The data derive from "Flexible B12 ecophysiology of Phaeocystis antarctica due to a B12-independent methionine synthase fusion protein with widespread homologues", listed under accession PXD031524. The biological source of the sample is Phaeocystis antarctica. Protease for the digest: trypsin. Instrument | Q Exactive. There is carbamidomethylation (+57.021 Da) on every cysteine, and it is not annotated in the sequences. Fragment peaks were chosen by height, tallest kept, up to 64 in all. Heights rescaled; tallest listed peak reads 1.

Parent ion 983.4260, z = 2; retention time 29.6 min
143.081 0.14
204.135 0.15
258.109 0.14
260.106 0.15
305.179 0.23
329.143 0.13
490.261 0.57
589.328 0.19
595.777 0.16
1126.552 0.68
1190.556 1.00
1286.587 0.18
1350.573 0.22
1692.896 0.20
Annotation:
y2 +GK	204.135
y3 +T	305.179
y5 +GQ	490.261
y6 +V	589.328
y11 2+	595.777
y12 +C	1350.573
b2 +AA	143.081
y11-CH4SO	1126.552
int. AGM	260.106
Peptide: AAVDAGMCPNDM(ox)QVGQTGK (0.90)
Modified residues: oxidation on M12 | Theoretical neutral mass: 1964.8390 Da | Bond coverage: 7 of 18 | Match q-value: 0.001 | Measured neutral mass: 1964.837 Da | Residues the ladder does not order: V3-M7, P9-Q13, G15-Q16, G18-K19